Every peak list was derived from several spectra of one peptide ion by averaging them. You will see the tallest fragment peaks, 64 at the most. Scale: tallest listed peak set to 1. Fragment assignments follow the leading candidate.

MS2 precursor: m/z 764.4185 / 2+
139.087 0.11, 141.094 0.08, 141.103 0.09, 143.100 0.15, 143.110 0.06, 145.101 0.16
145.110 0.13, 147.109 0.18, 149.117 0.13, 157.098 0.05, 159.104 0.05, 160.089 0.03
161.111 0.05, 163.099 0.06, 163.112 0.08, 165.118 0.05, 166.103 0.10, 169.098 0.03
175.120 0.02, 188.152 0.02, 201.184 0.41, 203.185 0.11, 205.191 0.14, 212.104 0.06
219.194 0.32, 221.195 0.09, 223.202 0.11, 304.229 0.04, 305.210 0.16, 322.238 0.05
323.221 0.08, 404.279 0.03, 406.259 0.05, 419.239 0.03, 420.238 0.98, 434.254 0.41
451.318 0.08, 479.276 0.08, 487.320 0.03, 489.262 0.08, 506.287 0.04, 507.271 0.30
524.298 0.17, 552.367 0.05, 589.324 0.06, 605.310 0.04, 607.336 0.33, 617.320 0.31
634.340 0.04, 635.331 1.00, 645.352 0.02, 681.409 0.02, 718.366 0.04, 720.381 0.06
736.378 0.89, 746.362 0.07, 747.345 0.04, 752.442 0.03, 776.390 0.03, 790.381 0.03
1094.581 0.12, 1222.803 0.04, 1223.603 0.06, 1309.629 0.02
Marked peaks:
305.210  intact tag
406.259  a1
434.254  b1
451.318  y1
552.367  y2
645.352  b3
681.409  y3
752.442  y4
776.390  b4
1094.581  y7
Candidates, best first:
1) [iTRAQ8plex]-EPNMAETK[iTRAQ8plex] [high, 90%]
Intensity explained: 11%; Bond coverage: 6 of 7; Source protein: NADP-dependent malic enzyme (maeB, P76558)

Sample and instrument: The biological source of the sample is Escherichia coli. For these spectra the fragmentation method was HCD.